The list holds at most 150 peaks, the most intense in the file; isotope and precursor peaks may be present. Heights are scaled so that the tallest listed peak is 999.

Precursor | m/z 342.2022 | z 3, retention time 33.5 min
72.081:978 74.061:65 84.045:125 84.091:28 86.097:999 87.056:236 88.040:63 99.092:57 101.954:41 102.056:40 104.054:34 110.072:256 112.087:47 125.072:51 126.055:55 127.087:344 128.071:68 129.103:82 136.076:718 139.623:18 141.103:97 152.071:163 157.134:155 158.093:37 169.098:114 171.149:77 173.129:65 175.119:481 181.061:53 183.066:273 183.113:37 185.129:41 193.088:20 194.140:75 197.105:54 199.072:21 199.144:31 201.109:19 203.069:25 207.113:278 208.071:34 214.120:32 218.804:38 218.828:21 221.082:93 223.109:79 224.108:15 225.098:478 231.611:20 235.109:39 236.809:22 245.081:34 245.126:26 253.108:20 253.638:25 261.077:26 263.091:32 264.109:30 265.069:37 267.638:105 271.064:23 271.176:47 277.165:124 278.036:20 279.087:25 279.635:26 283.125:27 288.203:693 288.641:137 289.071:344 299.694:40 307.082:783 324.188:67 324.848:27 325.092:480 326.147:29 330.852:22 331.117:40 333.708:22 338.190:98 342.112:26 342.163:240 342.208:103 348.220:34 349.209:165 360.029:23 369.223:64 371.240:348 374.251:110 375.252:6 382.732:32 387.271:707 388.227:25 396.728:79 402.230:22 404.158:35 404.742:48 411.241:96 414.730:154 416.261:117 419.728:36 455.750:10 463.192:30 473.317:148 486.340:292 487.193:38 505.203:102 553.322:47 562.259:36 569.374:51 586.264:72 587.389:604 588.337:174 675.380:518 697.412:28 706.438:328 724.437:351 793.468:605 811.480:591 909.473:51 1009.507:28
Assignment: NVSHTVVLR
Confidence: very high
Mods: none; Elemental formula: C44H77N15O13; Monoisotopic mass: 1023.5825 Da; Error: +2.2 ppm; Bonds covered: 6 of 8; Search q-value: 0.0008; From protein: Translocon-associated protein subunit beta (SSR2, P43308); Location: 88-96; Residues whose order the peaks leave open: N1-V2, S3-H4
Peak annotations: immonium L/I at 86.097, immonium V at 72.081, y3 at 387.271, y2 at 288.203, y7-H2O at 793.468, y5 at 587.389, y7 at 811.480, y1 at 175.119, int. SH at 225.098, y6-H2O at 706.438, y4 at 486.340, immonium H at 110.072, a1 at 87.056, int. VV-CO at 171.149, y3++ at 194.140, immonium T at 74.061, int. SH-CO at 197.105, y5-H2O at 569.374, y2-NH3 at 271.176, immonium R-NH3 at 112.087, y1-NH3 at 158.093, b2 at 214.120, int. VV at 199.144, int. SHT at 326.147

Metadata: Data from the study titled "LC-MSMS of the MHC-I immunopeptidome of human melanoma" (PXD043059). Biological source: Homo sapiens. Conditions of this sample: extract: MHC class I immunoprecipitated peptides. Was there a digestion step? No, the peptides were measured without protease treatment. Instrument = orbitrap.